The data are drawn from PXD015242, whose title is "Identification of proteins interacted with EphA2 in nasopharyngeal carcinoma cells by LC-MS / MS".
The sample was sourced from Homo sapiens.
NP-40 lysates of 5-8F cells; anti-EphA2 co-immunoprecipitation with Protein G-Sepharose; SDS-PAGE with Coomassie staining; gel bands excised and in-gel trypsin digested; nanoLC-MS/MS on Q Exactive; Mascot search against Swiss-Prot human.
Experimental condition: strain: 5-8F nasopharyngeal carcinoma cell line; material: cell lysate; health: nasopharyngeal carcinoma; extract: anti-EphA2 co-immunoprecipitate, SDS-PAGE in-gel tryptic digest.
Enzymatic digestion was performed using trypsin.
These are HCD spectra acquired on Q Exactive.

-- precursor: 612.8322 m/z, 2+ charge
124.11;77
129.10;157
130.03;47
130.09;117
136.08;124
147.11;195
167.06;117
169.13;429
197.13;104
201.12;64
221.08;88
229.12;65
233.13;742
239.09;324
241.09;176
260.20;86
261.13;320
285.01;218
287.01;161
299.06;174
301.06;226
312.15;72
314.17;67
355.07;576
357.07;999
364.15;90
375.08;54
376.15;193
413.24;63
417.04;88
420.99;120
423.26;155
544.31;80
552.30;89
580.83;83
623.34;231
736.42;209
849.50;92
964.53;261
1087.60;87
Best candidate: M[Oxidation]LDILAEYLK
Reliability: 99%
Other possibilities: n/a
Monoisotopic mass: 1223.6472 Da | Matched intensity: 45% | From protein: Chromodomain-helicase-DNA-binding protein 1 (CHD1, O14646) | Protein positions: 816-825 | Organism: Homo sapiens | Order not fixed by the main ion series: M1-L2
Peaks accounted for: a2+ 233.13, b2+ 261.13, y8+ 964.53, y5+ 623.34, y6+ 736.42, y1+ 147.11, b3+ 376.15, y1-H2O+ 129.10, y3+ 423.26, imm Y 136.08, y1-NH3+ 130.09, b2-CH4SO+ 197.13, y7+ 849.50, AEY internal 364.15, y4+ 552.30, y2+ 260.20, prec-CH4SO++ 580.83, b3-CH4SO+ 312.15, LAE internal 314.17, DILA internal 413.24